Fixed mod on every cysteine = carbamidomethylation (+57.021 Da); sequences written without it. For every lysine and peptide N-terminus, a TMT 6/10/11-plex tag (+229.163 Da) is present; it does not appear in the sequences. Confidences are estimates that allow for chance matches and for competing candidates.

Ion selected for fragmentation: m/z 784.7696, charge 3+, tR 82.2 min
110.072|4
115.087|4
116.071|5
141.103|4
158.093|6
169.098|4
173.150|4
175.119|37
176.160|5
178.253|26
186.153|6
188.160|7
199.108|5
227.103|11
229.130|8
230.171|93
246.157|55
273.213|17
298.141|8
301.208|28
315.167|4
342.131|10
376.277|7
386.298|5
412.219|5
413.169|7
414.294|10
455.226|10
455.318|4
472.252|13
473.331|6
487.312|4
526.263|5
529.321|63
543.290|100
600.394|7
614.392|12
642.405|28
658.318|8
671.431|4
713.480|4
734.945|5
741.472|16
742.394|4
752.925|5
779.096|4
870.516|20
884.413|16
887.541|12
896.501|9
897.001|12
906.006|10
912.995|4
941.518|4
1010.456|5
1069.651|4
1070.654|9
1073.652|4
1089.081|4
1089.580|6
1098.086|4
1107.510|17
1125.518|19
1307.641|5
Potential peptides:
1. ALDLVEKP[Oxidation]QPEDAPEAR (prob. 0.70)
Measured neutral mass: 2351.287 Da
Peak labels:
141.103  internal-AP-CO
158.093  y1-NH3
169.098  internal-AP
175.119  y1
199.108  internal-PE-CO
227.103  internal-PE
229.130  y2-NH3
230.171  intact tag
246.157  y2
273.213  a1
298.141  internal-APE
301.208  b1
342.131  internal-PED
386.298  a2
413.169  internal-PEDA
414.294  b2
455.226  y4-NH3
472.252  y4
487.312  internal-EK
526.263  y5-NH3
529.321  b3
543.290  y5
614.392  b7(2+)
642.405  b4
658.318  y6
713.480  a5
734.945  b9(2+)
741.472  b5
779.096  precursor-NH3(3+)
870.516  b6
884.413  y8
896.501  b12-H2O(2+)
897.001  b12-NH3(2+)
1107.510  y10-H2O
1125.518  y10

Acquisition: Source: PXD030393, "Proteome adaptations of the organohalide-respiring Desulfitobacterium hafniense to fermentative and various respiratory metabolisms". The specimen is from Desulfitobacterium hafniense DCB-2. Recorded for this sample: strain: DCB-2; material: cells; extract: OFF-Gel peptide fraction; fraction: 01. The digest was prepared with trypsin. Peptides were fragmented with HCD and the spectra were recorded on Orbitrap Fusion Lumos.